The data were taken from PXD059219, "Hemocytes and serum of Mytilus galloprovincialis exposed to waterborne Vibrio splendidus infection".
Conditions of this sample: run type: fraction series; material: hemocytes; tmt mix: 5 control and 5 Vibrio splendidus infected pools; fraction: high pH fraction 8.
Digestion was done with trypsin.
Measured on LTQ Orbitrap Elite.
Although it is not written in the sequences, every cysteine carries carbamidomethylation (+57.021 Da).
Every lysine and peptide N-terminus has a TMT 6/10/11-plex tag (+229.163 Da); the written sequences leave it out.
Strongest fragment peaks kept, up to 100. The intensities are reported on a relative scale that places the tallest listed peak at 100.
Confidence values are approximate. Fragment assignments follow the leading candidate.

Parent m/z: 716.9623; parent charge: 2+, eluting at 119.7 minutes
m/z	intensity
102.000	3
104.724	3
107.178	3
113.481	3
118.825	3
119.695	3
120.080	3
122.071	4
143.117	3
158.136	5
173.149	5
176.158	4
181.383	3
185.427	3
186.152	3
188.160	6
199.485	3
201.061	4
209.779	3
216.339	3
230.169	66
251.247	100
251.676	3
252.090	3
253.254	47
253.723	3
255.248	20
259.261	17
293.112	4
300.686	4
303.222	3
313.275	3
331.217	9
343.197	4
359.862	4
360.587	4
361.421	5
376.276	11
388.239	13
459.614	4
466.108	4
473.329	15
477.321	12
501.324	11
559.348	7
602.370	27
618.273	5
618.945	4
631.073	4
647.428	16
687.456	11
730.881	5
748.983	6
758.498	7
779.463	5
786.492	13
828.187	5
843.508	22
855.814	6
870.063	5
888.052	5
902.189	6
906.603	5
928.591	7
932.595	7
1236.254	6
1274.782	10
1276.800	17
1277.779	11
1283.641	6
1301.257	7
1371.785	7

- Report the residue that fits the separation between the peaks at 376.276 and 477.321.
  The peaks are 101.045 apart, matching threonine (T) with residue mass 101.048.

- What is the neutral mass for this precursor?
  Neutral mass = 2 × (m/z − 1.00728) = 1431.910 Da.

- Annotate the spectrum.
  376.28  y_1
477.32  y_2
647.43  y_4
932.60  y_7
331.22  b_1
388.24  b_2
501.32  b_3
602.37  b_4
786.49  b_6
843.51  b_7
303.22  a_1
473.33  a_3
758.50  a_6
343.20  internal TIAG
230.17  cleaved tag

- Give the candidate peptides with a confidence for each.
  1) TGLTIAGITK [confident, 99%]

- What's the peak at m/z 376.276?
  At m/z 376.276 the ion is y_1, which denotes the last residue (K), charge 1+.

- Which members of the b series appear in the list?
  b1, b2, b3, b4, b6 and b7.

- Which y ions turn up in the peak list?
  y1, y2, y4 and y7.